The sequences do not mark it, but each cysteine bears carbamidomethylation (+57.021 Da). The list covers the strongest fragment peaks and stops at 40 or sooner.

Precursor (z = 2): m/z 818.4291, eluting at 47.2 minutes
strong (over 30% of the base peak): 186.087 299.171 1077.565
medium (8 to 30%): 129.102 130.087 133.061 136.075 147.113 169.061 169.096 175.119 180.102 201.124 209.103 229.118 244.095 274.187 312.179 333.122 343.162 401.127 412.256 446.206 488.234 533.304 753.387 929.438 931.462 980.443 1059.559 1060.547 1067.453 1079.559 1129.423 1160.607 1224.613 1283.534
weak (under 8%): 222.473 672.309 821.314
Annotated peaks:
- y1-H2O, 129.102
- y1-NH3, 130.087
- imm Y, 136.075
- y1, 147.113
- b2-NH3, 169.061
- b2, 186.087
- b3, 299.171
- b4, 412.256
- y5, 533.304
- y7, 753.387
- y10-H2O, 1059.559
- y10-NH3, 1060.547
- y10, 1077.565
- y11-CH4SO, 1160.607
- y11, 1224.613
What it could be:
#1 GQILM(ox)PNIGYGSNKK | almost certain, 99%
Modified residues: oxidation on M5
Calculated mass: 1634.8450 Da
Precursor mass error: -0.8 ppm
From protein: Large ribosomal subunit protein eL32 (RPL32, P62910)
Residues: 51-65
Order not shown by the fragments: G1-Q2, P6-I8, G9-Y10, G11-K14

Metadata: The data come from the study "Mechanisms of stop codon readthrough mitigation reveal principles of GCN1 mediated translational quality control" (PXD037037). The study's record names Caenorhabditis elegans and Homo sapiens. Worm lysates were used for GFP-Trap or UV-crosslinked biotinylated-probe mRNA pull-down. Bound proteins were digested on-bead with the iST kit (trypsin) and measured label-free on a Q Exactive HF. Proteolysis was carried out with trypsin. Tandem mass spectra were obtained on Q Exactive HF by means of HCD fragmentation.